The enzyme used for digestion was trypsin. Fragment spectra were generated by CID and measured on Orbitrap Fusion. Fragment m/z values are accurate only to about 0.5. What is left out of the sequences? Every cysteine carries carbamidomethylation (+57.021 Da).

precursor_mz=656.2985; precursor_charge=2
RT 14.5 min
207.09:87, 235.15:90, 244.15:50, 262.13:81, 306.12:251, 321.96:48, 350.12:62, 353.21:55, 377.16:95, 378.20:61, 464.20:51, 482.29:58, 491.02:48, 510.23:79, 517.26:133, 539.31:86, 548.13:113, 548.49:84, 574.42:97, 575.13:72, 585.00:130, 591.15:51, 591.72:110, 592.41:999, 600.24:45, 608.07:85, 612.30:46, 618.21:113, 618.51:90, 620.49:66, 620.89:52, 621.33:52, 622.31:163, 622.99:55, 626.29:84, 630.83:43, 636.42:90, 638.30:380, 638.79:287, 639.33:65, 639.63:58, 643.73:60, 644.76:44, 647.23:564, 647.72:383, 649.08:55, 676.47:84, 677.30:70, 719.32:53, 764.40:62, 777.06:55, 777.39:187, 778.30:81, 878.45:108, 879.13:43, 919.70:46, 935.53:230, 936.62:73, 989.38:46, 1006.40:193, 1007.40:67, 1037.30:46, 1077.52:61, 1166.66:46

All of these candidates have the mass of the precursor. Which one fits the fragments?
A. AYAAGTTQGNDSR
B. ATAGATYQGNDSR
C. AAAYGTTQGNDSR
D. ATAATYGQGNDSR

Best fit: A
In terms of matched b and y ions, the counts are 16 for A, 10 for B, 12 for C and 10 for D.

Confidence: high, 99%
Fragment matches:
ion	m/z
parent-18^2+	647.23
b3	306.12
y9 or b10	935.53
y10	1006.40
y7	777.39
b6-18	517.26
b7-18	618.21
y5	548.13
y8	878.45
y3 or b4	377.16
b2	235.15
b7	636.42
a2	207.09
y11^2+	539.31
y6	676.47
y7 isotope	778.30
y2	262.13
y10 isotope	1007.40
b8	764.40
y11	1077.52
y12^2+	620.89
y2-18	244.15
y10-17	989.38